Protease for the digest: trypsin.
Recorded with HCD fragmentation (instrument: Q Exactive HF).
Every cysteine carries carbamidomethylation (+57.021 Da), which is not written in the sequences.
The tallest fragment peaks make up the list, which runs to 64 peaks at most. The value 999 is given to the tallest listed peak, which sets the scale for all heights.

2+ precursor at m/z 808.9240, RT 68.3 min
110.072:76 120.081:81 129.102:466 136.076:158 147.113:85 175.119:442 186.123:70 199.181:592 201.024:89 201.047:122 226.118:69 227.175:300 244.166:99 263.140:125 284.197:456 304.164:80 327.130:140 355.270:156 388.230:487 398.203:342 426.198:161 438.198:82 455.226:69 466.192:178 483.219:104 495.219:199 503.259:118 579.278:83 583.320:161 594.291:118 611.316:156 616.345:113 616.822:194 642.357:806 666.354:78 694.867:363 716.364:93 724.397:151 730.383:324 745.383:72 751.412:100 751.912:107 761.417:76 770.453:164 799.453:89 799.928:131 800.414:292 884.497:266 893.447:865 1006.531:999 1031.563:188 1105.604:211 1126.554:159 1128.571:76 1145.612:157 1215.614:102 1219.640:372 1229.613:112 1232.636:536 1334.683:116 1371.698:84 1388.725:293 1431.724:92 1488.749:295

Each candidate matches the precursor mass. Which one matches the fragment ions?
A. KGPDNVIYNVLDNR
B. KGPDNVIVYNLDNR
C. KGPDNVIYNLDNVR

Option C. b and y ions that find a matching peak: 15 for A, 13 for B and 18 for C.

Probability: 99%
Fragment annotation: 136.076 = imm Y, 175.119 = y(1), 186.123 = b(2), 327.130 = internal PDN, 388.230 = y(3), 398.203 = b(4), 426.198 = internal PDNV, 495.219 = b(5)-NH3, 503.259 = y(4), 583.320 = a(6), 594.291 = b(6)-NH3, 611.316 = b(6), 616.345 = y(5), 716.364 = y(12)++, 724.397 = b(7), 730.383 = y(6), 800.414 = prec-NH3++, 893.447 = y(7), 1006.531 = y(8), 1105.604 = y(9), 1219.640 = y(10), 1229.613 = b(11), 1334.683 = y(11), 1431.724 = y(12), 1488.749 = y(13)
Another precursor seems to contribute: LIGVSNFNKPQIER (2+, m/z 807.95): 227.175 = b(2), 284.197 = b(3), 304.164 = y(2), 642.357 = y(5), 770.453 = y(6), 884.497 = y(7), 1031.563 = y(8), 1145.612 = y(9), 1232.636 = y(10), 1388.725 = y(12)